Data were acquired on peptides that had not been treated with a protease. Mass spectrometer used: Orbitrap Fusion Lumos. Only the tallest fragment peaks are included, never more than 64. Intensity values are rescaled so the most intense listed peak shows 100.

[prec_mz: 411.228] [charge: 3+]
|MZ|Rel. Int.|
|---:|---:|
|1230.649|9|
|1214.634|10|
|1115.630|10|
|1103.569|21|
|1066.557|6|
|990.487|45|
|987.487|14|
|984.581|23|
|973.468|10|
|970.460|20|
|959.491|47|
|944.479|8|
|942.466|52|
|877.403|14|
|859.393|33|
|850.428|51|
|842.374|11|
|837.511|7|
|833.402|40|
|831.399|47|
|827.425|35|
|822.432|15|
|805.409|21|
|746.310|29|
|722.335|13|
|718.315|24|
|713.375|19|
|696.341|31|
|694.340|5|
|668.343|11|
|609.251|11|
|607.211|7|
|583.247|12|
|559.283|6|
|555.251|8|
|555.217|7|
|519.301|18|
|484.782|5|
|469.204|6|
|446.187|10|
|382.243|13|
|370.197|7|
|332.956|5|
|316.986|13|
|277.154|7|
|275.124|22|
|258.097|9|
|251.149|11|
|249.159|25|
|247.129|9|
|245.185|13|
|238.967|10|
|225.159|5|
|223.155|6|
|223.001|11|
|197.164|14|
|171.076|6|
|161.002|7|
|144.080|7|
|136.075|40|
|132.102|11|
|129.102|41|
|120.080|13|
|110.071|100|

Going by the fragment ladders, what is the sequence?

Precursor (3+) at m/z 411.228: neutral mass 1230.662 Da.

y ladder (C-terminus first), start = water + proton (19.018):
y1 132.102: +113.084 = L/I
y2 245.185: +113.083 = L/I
y3 382.243: +137.058 = H
y ion 827.425: +445.182 = residues left unassigned
y ion 990.487: +163.062 = Y
y ion 1103.569: +113.082 = L/I
What is left from the last y ion to MH+: 128.10 = K

b series (read from the N-terminus; start 1.007, a proton):
b ion 713.375: +712.368 = residues left unassigned
b ion 850.428: +137.053 = H
b ion 987.487: +137.059 = H
From the end of the b ladder to the whole peptide (MH+, less water): 226.17 = maybe L/I + L/I

b 713.375 plus y 827.425 differs from the neutral mass plus two protons by 308.12 = residues left unassigned

Partial sequence: KLY[308.12 Da]HHLL. I and L are not distinguished.

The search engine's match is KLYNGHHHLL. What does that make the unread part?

Gap 308.12 -> NGH (308.123)
Total: 1230.662 Da calculated, 1230.662 Da from the precursor.

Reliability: 99%
Labelled peaks: y1 = 132.102 | y2 = 245.185 | y3 = 382.243 | y7 = 827.425 | y8 = 990.487 | y9 = 1103.569 | b6 = 713.375 | b7 = 850.428 | b8 = 987.487 | y8-NH3 = 973.468 | b2-NH3 = 225.159 | b5-NH3 = 559.283 | b6-NH3 = 696.341 | b7-NH3 = 833.402 | b8-NH3 = 970.460 | a7 = 822.432 | a8 = 959.491 | HL-CO internal = 223.155 | HH-CO internal = 247.129 | LY-CO internal = 249.159 | HL internal = 251.149 | HH internal = 275.124 | LY internal = 277.154 | NGHH internal = 446.187 | GHHH internal = 469.204 | Imm-H = 110.071 | Imm-Y = 136.075